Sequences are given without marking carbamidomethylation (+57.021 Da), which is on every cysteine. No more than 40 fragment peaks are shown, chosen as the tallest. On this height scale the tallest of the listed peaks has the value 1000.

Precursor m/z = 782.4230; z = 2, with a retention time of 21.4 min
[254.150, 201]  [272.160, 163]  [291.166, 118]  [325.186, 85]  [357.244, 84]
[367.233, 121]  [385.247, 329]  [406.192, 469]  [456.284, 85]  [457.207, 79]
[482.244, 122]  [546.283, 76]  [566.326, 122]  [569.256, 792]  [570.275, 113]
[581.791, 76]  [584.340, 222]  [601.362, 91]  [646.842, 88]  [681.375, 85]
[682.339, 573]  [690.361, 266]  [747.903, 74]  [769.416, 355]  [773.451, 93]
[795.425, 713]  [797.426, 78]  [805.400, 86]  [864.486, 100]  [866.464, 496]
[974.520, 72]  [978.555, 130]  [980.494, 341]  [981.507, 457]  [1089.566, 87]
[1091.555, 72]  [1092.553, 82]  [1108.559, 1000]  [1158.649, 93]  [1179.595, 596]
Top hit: ALSLAQNALLYN[Deamidated]GSK
Estimated probability: 98%
Molecular formula: C69H114N18O23
Calculated monoisotopic mass: 1562.8304 Da
Error: +0.7 ppm
Intensity explained: 82%
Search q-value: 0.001
Taxon: Pichia kluyveri
Annotation: 291.17: y_3 +GSK, 406.19: y_4 +N[Deamidated], 569.26: y_5 +Y, 682.34: y_6 +L, 795.43: y_7 +L, 866.46: y_8 +A, 980.49: y_9 +N, 1108.56: y_10 +Q, 1179.60: y_11 +A, 646.84: y_12++ +L, 690.36: y_13++ +S, 272.16: b_3 +ALS, 385.25: b_4 +L, 456.28: b_5 +A, 584.34: b_6 +Q, 769.42: b_8 +NA, 1158.65: b_11 +LLY, 482.24: y_9-NH3++, 581.79: y_11-NH3++, 254.15: b_3-H2O, 367.23: b_4-H2O, 566.33: b_6-H2O, 864.49: b_9-H2O, 978.56: b_10-NH3

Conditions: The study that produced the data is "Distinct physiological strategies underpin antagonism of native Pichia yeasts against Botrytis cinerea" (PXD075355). Species in the dataset: Pichia kudriavzevii and Pichia kluyveri. Experimental condition: material: cells from culture; treatment: mono-culture. For digestion, trypsin was used. Spectrometer: timsTOF Pro.